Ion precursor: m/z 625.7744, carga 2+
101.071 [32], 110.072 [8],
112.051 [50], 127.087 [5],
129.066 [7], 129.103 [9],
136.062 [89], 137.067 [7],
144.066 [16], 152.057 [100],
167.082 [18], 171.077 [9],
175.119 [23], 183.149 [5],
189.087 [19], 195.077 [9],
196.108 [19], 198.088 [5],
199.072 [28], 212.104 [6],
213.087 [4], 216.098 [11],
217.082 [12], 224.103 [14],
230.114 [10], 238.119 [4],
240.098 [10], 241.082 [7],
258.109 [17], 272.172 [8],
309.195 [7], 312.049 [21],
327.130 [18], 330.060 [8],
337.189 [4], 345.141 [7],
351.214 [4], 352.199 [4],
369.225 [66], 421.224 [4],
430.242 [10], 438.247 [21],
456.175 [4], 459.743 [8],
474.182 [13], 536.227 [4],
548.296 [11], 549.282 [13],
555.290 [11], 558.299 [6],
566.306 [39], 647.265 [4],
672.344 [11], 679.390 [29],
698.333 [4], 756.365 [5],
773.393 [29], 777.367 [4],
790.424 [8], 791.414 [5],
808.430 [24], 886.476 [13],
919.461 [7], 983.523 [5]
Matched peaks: y1 (175.12); y2 (272.17); y3 (369.23); y4 (536.23); y6 (777.37); b2 (217.08); b3 (345.14); b4 (474.18); y3-H2O (351.21); y3-NH3 (352.20); y4-H3PO4 (438.25); y5-H3PO4 (566.31); y6-H3PO4 (679.39); y7-H3PO4 (808.43); b2-H2O (199.07); b3-H2O (327.13); b4-H2O (456.18); a2 (189.09); Q immonium (101.07)
Plausible peptides: {"DTQEIQS(ph)PPR": "very strong"}
Calculated monoisotopic mass: 1249.5340 Da | Mass error: +0.2 ppm | Bond coverage: 7 of 9 | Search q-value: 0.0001 | Organism: Neurospora crassa

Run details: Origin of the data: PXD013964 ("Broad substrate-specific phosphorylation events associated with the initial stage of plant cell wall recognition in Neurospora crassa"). The sample was taken from Neurospora crassa. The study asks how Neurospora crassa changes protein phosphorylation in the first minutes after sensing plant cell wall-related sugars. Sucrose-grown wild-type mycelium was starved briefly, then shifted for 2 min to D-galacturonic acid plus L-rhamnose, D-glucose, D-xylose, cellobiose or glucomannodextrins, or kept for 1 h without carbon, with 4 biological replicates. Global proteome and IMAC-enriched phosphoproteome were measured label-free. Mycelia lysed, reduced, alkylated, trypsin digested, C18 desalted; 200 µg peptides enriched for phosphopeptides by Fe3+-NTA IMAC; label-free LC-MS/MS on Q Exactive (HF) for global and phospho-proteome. Conditions of this sample: strain: FGSC 2489; genotype: wild type; medium: Vogel's salts, pre-grown on 2% sucrose; treatment: cellobiose; dose: 0.5%; time: 2 minute; extract: IMAC phosphopeptide enrichment. The protein sample was treated with trypsin for digestion.